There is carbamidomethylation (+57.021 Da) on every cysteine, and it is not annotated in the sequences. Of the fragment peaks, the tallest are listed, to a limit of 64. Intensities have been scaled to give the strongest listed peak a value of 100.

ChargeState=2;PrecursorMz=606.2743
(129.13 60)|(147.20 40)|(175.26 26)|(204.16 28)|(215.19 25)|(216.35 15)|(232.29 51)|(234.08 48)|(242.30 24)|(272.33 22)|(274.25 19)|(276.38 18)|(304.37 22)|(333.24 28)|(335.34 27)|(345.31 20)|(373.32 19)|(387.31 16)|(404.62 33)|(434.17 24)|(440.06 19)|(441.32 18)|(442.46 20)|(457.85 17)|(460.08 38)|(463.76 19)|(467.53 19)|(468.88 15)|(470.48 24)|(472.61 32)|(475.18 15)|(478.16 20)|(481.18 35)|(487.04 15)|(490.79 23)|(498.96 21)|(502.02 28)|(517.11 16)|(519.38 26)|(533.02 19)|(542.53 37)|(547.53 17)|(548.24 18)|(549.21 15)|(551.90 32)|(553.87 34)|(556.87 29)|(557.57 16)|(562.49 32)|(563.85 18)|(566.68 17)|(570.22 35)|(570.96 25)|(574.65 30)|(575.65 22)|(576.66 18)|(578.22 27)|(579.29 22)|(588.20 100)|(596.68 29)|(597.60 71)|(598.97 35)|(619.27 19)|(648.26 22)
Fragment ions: 129.13 y(1)-H2O; 147.20 y(1) or a(2); 175.26 b(2); 234.08 y(2); 333.24 y(3); 373.32 b(4)-H2O; 434.17 y(4); 478.16 b(5); 562.49 y(5); 597.60 precursor-H2O^2; 619.27 y(6)
Sequence: SSESSDGQTVSK (very high, 99%)
Modifications: none
Chemical formula: C46H78N14O24
Theoretical neutral mass: 1210.5313 Da
Error: +2.2 ppm
Intensity explained: 22%
Bonds covered: 7 of 11
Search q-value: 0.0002
From protein: Zinc finger protein 280C (Znf280c, Q6P3Y5)
Position in protein: 124-135
Organism: Mus musculus
Precursor neutral mass: 1210.534 Da

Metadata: The study's record names Homo sapiens and Mus musculus. Digested with trypsin. The peptide ions were fragmented by HCD; the mass spectrometer was Orbitrap Fusion Lumos. The fragment scans are low resolution (about ±0.5 m/z).